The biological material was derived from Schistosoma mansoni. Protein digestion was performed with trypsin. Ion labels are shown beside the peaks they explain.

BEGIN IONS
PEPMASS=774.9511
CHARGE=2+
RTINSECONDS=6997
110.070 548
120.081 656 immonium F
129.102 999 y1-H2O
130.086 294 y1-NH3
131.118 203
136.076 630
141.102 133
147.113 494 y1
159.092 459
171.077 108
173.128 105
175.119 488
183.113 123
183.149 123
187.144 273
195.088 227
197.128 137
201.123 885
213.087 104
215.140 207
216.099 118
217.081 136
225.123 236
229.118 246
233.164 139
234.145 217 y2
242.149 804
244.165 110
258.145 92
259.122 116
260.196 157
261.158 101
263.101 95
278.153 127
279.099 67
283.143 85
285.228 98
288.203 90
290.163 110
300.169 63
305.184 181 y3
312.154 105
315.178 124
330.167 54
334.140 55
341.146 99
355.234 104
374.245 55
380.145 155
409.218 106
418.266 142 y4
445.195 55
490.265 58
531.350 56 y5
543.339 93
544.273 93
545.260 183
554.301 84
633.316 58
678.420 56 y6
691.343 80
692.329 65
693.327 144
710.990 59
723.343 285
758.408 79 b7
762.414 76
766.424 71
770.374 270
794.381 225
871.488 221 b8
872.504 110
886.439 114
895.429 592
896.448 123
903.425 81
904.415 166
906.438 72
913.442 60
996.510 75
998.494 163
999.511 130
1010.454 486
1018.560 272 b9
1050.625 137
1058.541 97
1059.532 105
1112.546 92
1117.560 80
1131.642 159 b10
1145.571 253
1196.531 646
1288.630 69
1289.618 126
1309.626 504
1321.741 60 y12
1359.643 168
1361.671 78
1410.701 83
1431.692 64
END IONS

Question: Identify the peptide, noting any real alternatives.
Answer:
1. KVNSETVLFIIASK: very strong, 99%
Further peaks fit a co-eluting peptide: LQIWDTAGQESFR/2 at m/z 775.88, with y1 175.119, b2 242.149, b3 355.234, y3 409.218, y6 723.343, y7 794.381, y8 895.429, y9 1010.454, y10 1196.531, y11 1309.626